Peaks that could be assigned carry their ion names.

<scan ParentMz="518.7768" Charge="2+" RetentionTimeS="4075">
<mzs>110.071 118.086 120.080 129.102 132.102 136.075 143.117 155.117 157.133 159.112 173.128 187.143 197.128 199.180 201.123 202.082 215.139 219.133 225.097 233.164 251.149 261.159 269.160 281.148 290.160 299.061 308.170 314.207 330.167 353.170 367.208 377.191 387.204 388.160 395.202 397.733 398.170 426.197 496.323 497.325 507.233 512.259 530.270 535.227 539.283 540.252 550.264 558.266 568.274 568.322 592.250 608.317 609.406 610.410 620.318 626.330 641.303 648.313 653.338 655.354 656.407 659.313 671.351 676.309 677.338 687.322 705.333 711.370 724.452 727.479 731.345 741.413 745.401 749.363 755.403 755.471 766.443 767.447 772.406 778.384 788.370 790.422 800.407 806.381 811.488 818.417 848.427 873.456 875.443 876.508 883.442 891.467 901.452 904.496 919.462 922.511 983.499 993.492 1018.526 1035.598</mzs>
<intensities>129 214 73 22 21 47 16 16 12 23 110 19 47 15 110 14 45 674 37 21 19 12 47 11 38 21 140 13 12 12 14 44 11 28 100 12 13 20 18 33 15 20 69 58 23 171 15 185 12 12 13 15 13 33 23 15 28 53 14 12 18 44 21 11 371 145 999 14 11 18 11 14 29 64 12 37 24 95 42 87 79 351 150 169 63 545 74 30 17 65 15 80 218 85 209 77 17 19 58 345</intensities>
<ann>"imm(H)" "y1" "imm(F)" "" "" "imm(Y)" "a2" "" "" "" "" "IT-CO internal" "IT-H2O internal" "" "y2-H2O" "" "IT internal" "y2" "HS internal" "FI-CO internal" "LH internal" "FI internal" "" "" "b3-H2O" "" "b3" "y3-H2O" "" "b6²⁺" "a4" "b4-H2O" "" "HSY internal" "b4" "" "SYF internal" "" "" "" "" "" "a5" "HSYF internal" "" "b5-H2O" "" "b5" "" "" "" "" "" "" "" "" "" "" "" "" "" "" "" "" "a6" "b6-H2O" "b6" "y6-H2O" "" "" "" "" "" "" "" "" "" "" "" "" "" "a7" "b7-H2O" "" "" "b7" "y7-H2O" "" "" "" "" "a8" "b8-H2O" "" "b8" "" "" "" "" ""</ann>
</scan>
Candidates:
1) GLHSYFITV, 0.99
Matched intensity: 70% | Observed mass: 1035.539 Da | Order taken from the database: G1-H3

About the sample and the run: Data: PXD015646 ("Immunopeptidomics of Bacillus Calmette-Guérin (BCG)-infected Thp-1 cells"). The study looks for mycobacterial peptides presented by HLA molecules on THP-1 macrophages infected with BCG, to find new tuberculosis vaccine antigens. HLA class I (W6/32) peptides were eluted from infected cells under several conditions (live or heat-killed BCG, with or without IFN-gamma plus anti-IL10, harvested at 1 or 7 days). Each sample was split into two HPLC fraction pools. These are peptides measured without any protease digest. Mass spectrometer used: Orbitrap Fusion Lumos.